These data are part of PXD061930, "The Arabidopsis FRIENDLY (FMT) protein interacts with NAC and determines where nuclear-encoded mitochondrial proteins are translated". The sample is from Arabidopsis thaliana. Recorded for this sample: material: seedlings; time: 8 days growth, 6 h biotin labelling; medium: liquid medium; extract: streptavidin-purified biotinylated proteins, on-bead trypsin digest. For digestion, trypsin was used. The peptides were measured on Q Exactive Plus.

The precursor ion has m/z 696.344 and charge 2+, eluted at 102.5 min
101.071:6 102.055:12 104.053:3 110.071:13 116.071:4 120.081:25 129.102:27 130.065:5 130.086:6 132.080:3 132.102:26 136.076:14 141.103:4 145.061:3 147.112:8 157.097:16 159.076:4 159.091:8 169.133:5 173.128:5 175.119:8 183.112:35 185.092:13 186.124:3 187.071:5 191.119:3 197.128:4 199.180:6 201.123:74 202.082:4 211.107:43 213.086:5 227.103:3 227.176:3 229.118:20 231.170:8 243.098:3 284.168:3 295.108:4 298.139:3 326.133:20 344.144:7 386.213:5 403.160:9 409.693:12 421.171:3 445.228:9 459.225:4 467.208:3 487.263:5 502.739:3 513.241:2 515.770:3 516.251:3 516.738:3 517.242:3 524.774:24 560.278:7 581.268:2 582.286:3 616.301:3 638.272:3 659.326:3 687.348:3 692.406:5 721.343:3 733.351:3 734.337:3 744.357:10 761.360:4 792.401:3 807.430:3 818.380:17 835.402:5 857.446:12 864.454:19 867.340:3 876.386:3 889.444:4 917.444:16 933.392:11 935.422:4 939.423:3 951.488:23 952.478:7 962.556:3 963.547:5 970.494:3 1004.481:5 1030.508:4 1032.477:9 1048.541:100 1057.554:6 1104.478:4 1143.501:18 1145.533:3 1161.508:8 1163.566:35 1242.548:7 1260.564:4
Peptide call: EVDPSGDRTFGVL
Confidence in the match: 99%
Mods: none; Elemental formula: C60H94N16O22; Calculated mass: 1390.6729 Da; Share of listed intensity explained: 57%; Bonds covered: 8 of 12; Specificity: one end was not made by the enzyme
Labelled peaks: a1 (102.055) | imm. F (120.081) | GV-CO internal (129.102) | y1 (132.102) | SG internal (145.061) | GV internal (157.097) | PS internal (185.092) | a2 (201.123) | b2-H2O (211.107) | DP internal (213.086) | b2 (229.118) | y2 (231.170) | b3-H2O (326.133) | b3 (344.144) | PSGDR internal (513.241) | y10-H2O++ (515.770) | y10++ (524.774) | y11++ (582.286) | y6 (692.406) | y7 (807.430) | y8 (864.454) | b9-H2O (939.423) | y9 (951.488) | y10 (1048.541) | b11-H2O (1143.501) | b11 (1161.508) | y11 (1163.566)